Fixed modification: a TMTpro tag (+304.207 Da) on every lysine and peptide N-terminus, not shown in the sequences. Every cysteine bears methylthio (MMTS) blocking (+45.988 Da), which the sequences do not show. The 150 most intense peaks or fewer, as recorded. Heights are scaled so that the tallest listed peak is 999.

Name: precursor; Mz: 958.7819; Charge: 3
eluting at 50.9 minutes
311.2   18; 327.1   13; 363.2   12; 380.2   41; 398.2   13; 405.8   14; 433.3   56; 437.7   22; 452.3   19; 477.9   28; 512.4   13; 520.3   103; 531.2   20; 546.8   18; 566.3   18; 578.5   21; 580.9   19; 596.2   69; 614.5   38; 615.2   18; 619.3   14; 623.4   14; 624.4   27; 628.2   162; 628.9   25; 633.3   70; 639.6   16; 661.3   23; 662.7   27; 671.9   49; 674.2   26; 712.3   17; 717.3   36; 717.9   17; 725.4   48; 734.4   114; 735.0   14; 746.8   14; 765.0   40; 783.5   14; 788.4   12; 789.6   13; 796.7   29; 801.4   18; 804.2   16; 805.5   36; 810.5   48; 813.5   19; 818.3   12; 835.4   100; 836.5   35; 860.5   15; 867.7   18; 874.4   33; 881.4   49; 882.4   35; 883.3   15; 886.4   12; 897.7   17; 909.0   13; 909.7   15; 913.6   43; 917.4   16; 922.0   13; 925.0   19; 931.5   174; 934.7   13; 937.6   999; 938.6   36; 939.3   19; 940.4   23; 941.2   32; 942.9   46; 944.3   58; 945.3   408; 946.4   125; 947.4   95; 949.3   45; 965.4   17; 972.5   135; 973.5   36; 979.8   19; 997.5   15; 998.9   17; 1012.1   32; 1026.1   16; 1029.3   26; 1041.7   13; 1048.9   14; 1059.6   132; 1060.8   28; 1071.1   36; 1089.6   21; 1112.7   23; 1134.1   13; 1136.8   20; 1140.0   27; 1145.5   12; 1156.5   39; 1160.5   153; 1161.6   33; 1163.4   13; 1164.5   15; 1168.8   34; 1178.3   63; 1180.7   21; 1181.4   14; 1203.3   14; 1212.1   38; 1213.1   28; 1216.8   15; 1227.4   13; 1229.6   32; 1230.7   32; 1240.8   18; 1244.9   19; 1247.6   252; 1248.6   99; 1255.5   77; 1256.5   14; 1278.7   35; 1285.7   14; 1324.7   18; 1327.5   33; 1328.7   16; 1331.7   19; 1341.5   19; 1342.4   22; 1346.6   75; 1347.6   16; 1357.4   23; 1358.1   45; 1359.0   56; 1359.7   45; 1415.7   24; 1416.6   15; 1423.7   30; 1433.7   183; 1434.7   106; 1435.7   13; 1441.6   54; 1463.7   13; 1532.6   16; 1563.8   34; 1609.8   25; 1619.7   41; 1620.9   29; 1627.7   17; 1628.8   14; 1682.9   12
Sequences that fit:
1. M[Oxidation]SGECAPNVSVSVSTSHTTISGGGSR | high
Modifications: oxidation on M1
Molecular formula: C108[13C]7H193N33[15N]2O44S3
Error: -1.4 ppm
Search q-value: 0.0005
Neutral mass: 2873.324 Da
Fragment assignments:
m/z 433.3: y5
m/z 520.3: y6
m/z 633.3: y7
m/z 734.4: y8
m/z 835.4: y9
m/z 972.5: y10
m/z 1059.6: y11
m/z 1160.5: y12
m/z 1247.6: y13
m/z 624.4: y13 2+
m/z 1346.6: y14
m/z 1433.7: y15
m/z 1619.7: y17
m/z 810.5: y17 2+
m/z 1140.0: y23 2+
m/z 1212.1: y25 2+
m/z 596.2: b3
m/z 725.4: b4
m/z 874.4: b5
m/z 945.3: b6
m/z 1156.5: b8
m/z 1255.5: b9
m/z 628.2: b9 2+
m/z 1441.6: b11
m/z 1071.1: b18 2+
m/z 1178.3: b20 2+
m/z 1278.7: b23 2+
m/z 1229.6: y13-H2O
m/z 1415.7: y15-H2O
m/z 1423.7: b11-H2O
m/z 836.5: y9 M+1
m/z 946.4: b6 M+1
m/z 973.5: y10 M+1
m/z 1060.8: y11 M+1
m/z 1161.6: y12 M+1
m/z 1248.6: y13 M+1
m/z 1256.5: b9 M+1
m/z 1347.6: y14 M+1
m/z 1416.6: y15-H2O M+1
m/z 1434.7: y15 M+1
m/z 1620.9: y17 M+1

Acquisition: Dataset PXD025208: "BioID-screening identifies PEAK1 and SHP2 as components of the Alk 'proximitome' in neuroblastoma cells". This one is from Homo sapiens. Recorded for this sample: strain: neuroblastoma cell line expressing inducible ALK-BirA*; material: cells; extract: streptavidin pull-down of biotinylated proteins. Protein digestion was performed with trypsin. Setup: Orbitrap Fusion Lumos, CID. Fragment m/z values are accurate only to about 0.5.